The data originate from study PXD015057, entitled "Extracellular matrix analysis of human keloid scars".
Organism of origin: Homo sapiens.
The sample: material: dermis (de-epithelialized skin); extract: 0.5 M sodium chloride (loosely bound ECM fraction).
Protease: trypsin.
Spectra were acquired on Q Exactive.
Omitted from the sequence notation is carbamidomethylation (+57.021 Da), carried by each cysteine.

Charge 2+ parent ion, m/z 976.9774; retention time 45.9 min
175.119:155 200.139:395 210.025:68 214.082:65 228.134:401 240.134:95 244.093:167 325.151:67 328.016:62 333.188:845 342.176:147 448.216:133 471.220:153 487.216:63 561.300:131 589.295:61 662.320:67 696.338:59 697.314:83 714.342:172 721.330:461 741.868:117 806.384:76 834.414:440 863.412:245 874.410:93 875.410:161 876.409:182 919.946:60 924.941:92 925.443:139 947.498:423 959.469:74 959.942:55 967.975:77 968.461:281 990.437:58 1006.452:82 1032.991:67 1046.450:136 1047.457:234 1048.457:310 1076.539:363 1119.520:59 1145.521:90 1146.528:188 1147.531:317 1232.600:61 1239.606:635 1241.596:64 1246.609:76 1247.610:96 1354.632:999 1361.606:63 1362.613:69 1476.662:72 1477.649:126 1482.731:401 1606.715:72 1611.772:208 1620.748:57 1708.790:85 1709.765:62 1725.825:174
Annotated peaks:
175.119: y1
333.188: y3
448.216: y4
561.300: y5
721.330: y6
834.414: y7
947.498: y8
1076.539: y9
1239.606: y10
1354.632: y11
1482.731: y12
741.868: y12++
1611.772: y13
806.384: y13++
1725.825: y14
863.412: y14++
919.946: y15++
228.134: b2
342.176: b3
471.220: b4
714.342: b6
1006.452: b8
1119.520: b9
1620.748: b13
1708.790: y14-NH3
325.151: b3-NH3
696.338: b6-H2O
697.314: b6-NH3
200.139: a2
967.975: precursor-H2O++
968.461: precursor-NH3++
244.093: internal NE
487.216: internal NEKD
Suggested sequence: NLNEKDYELLCLDGTR (99%)
Mods: only the fixed ones
Chemical formula: C82H133N23O30S
Calculated monoisotopic mass: 1951.9309 Da
Error: +4.8 ppm
Matched intensity: 71%
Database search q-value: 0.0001
Protein match: Serotransferrin (TF, P02787)
Protein positions: 572-587
Species: Homo sapiens
Residues the ladder does not order: G14-T15